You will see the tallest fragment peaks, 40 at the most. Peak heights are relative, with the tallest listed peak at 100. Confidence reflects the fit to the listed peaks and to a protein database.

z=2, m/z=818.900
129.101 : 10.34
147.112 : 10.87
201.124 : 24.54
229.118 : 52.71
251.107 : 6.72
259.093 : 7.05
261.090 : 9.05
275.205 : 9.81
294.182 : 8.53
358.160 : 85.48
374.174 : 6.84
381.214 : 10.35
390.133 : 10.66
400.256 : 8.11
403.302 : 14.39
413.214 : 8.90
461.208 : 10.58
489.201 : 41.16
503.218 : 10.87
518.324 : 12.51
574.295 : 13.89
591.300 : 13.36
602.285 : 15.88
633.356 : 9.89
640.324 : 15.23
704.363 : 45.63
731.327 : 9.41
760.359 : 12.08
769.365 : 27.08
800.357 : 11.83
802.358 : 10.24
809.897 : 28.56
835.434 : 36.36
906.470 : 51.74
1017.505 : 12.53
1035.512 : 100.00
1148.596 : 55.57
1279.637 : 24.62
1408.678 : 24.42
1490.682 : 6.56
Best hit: VEEMIEAMADDKKK
Posterior probability: 0.99
Modifications: none
Elemental formula: C68H117N17O25S2
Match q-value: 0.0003
Protein: F-BAR domain-containing protein (HPBE_LOCUS9834, A0A3P7ZEG5)
Protein positions: 774-787
Precursor neutral mass: 1635.785 Da
Order taken from the database: M8-A9
Fragment assignments: 129.101 y1-H2O+ | 147.112 y1+ | 201.124 a2+ | 229.118 b2+ | 259.093 int. EE | 261.090 int. EM | 275.205 y2+ | 358.160 b3+ | 374.174 int. EMI | 390.133 int. EEM | 403.302 y3+ | 461.208 a4+ | 489.201 b4+ | 503.218 int. EEMI | 518.324 y4+ | 602.285 b5+ | 633.356 y5+ | 640.324 y11++ | 731.327 b6+ | 760.359 y13-H2O++ | 769.365 y13++ | 802.358 b7+ | 809.897 prec-H2O++ | 835.434 y7+ | 906.470 y8+ | 1017.505 y9-H2O+ | 1035.512 y9+ | 1148.596 y10+ | 1279.637 y11+ | 1408.678 y12+ | 1490.682 b13+

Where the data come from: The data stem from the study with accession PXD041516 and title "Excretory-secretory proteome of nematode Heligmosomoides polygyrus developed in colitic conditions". The analysed material came from Heligmosomoides polygyrus bakeri. The proteins underwent trypsin digestion. Mass spectrometer used: LTQ Orbitrap Elite.